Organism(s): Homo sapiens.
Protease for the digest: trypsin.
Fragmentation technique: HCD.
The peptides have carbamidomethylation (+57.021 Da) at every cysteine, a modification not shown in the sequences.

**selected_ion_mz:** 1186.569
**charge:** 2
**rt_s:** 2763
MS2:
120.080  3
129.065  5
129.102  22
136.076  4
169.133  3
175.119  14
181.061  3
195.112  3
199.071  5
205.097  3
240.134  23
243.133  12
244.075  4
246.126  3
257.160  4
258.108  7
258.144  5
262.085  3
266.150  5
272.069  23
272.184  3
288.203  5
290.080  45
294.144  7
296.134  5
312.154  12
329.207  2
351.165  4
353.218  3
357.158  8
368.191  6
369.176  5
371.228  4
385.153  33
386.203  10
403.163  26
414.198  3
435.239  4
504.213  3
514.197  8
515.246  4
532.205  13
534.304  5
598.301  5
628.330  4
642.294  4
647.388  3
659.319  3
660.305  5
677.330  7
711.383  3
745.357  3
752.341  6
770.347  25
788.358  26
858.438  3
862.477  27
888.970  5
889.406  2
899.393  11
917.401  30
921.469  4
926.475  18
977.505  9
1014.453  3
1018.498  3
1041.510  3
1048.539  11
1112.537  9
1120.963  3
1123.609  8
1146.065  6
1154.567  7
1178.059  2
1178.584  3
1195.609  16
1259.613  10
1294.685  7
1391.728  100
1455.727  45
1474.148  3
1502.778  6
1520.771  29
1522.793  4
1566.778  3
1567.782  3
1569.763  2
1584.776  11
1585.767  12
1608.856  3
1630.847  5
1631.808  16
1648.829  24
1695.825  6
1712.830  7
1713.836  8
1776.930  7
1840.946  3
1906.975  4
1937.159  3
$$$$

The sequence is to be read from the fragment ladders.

A precursor at m/z 1186.569 with charge 2+ means a neutral mass of 2371.123 Da.

Beginning at water plus a proton (19.018), read the y ions from the C-terminus:
y1 175.119: +156.101 = R
y2 288.203: +113.084 = L/I
y3 435.239: +147.036 = M(+15.99)
y4 598.301: +163.062 = Y
y5 711.383: +113.082 = L/I
y7 926.475: +215.092 = possibly N + T, or Q + S (order not shown)
y8 1041.510: +115.035 = D
y9 1112.537: +71.027 = A
y10 1259.613: +147.076 = F
y12 1455.727: +196.114 = possibly P + V (order not shown)
y13 1584.776: +129.049 = E
y14 1712.830: +128.054 = Q
Subtract the last y ion from the whole peptide (MH+): 659.30 = a gap, left open

b ions, from the N-terminus, starting at a proton (1.007):
b2 290.080: +289.073 = possibly C(+57.02) + E (order not shown)
b3 403.163: +113.083 = L/I
b4 532.205: +129.042 = E
b5 660.305: +128.100 = K
b6 788.358: +128.053 = Q
b7 917.401: +129.043 = E
b8 1014.453: +97.052 = P

Given the precursor mass, the b ion at 1014.453 and the y ion at 1259.613 break bonds that are 99.07 apart: V

Result: <289.073>LEKQEPVFAD<215.092>LYM[Oxidation]LR, incomplete where a mass is shown. Read L as L or I.

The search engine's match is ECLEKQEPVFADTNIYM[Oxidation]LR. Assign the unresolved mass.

EC[Carbamidomethyl] accounts for the 289.073 gap (calc. 289.073).
TN accounts for the 215.092 gap (calc. 215.091).
Whole peptide: calculated 2371.119 Da, measured 2371.123.

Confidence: confident
Peak identities:
175.12	y1
288.20	y2
435.24	y3
598.30	y4
711.38	y5
926.48	y7
1041.51	y8
1112.54	y9
1259.61	y10
1455.73	y12
1584.78	y13
1712.83	y14
1840.95	y15
290.08	b2
403.16	b3
532.21	b4
660.31	b5
788.36	b6
917.40	b7
1014.45	b8
534.30	y4-CH4SO
647.39	y5-CH4SO
862.48	y7-CH4SO
977.51	y8-CH4SO
1048.54	y9-CH4SO
1195.61	y10-CH4SO
1294.69	y11-CH4SO
1391.73	y12-CH4SO
1520.77	y13-CH4SO
1566.78	y13-H2O
1648.83	y14-CH4SO
1776.93	y15-CH4SO
272.07	b2-H2O
385.15	b3-H2O
514.20	b4-H2O
642.29	b5-H2O
770.35	b6-H2O
899.39	b7-H2O
262.09	a2
504.21	a4
889.41	a7
1154.57	p-CH4SO^2
1178.06	p-NH3^2
240.13	int(EK-H2O)
243.13	int(LE)
257.16	int(KQ)
258.11	int(QE)
258.14	int(EK)
353.22	int(LEK-H2O)
368.19	int(EKQ-H2O)
371.23	int(LEK)
386.20	int(EKQ)
515.25	int(EKQE)
120.08	imm F
136.08	imm Y
1567.78	y13-H2O 13C
1585.77	y13 13C
1713.84	y14 13C